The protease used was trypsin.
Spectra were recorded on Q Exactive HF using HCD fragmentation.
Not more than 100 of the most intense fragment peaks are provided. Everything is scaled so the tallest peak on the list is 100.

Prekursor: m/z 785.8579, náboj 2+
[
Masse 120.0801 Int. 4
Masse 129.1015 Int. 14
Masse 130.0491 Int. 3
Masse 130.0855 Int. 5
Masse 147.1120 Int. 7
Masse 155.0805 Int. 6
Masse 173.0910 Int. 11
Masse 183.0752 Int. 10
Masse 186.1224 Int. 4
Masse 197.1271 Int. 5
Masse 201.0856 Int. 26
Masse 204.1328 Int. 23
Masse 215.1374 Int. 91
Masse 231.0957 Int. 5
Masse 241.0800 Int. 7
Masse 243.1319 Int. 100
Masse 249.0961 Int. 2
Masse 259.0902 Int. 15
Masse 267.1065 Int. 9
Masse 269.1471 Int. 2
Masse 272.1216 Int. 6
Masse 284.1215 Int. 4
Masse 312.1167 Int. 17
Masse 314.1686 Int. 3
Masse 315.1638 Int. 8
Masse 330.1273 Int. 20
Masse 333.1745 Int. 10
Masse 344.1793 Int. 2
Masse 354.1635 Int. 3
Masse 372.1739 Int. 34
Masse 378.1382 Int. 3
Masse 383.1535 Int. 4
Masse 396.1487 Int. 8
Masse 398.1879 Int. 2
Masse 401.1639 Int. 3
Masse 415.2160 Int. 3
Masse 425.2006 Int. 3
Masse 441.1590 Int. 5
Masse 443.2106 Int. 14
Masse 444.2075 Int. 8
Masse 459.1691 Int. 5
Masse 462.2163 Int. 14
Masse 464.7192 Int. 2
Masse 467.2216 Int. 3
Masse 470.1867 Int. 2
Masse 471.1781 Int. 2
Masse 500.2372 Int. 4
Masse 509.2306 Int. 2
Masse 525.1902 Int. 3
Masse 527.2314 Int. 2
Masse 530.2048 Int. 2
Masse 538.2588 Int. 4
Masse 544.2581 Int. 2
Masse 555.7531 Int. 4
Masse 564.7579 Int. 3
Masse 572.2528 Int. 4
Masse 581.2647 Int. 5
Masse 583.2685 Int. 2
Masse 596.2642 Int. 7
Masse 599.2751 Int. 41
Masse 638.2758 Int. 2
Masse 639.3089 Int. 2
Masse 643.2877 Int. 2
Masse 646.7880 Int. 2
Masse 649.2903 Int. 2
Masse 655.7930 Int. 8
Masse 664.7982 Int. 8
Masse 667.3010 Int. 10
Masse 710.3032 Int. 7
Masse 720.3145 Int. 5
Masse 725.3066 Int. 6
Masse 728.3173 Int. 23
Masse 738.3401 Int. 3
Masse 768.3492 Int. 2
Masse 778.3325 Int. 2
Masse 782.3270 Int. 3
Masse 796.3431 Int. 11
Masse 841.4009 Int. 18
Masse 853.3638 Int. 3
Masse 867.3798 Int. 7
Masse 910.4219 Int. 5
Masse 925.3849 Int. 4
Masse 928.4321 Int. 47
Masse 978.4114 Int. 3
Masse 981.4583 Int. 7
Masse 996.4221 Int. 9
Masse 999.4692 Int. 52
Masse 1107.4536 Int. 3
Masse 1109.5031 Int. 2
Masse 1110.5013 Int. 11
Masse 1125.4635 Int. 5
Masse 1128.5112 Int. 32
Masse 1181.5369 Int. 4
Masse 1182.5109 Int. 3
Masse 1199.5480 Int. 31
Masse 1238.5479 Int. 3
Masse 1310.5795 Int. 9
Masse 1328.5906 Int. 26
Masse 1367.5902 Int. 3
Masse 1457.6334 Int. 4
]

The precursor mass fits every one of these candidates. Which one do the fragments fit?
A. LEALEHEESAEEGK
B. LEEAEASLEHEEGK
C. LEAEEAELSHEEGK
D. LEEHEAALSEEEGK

B, i.e. LEEAEASLEHEEGK. Count the b and y ions that match: 12 for A, 25 for B, 22 for C and 16 for D.

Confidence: confident
Marked peaks: 243.1319 b2+, 215.1374 a2+, 999.4692 y9+, 928.4321 y8+, 599.2751 y5+, 372.1739 b3+, 1128.5112 y10+, 1199.5480 y11+, 1328.5906 y12+, 201.0856 internal EA, 728.3173 y6+, 204.1328 y2+, 330.1273 internal EEA, 841.4009 y7+, 312.1167 internal EEA-H2O, 259.0902 internal EE, 462.2163 y4+, 129.1015 y1-H2O+, 443.2106 b4+, 1110.5013 y10-H2O+, 173.0910 internal EA-CO, 333.1745 y3+, 183.0752 internal EA-H2O, 267.1065 internal EH, 1310.5795 y12-H2O+, 655.7930 y12-H2O++, 315.1638 y3-H2O+, 396.1487 internal EHE, 664.7982 y12++, 444.2075 y4-H2O+, 147.1120 y1+, 981.4583 y9-H2O+, 241.0800 internal EE-H2O, 710.3032 y6-H2O+, 272.1216 internal AEA, 130.0855 y1-NH3+, 720.3145 y13-H2O++, 581.2647 y5-H2O+, 910.4219 y8-H2O+, 231.0957 internal EE-CO, 459.1691 internal EEAE, 572.2528 b5+, 186.1224 y2-H2O+, 500.2372 y9++, 1457.6334 y13+, 555.7531 y10-H2O++, 1181.5369 y11-H2O+, 467.2216 internal SLEH, 378.1382 internal EHE-H2O, 401.1639 internal EAEA, 564.7579 y10++, 1367.5902 b12+, 354.1635 b3-H2O+, 415.2160 a4+, 425.2006 b4-H2O+, 525.1902 internal EHEE, 1238.5479 b11+, 1182.5109 y11-NH3+, 509.2306 internal LEHE, 344.1793 a3+, 544.2581 a5+, 249.0961 internal EH-H2O, 1109.5031 b10+, 643.2877 b6+, 464.7192 y8++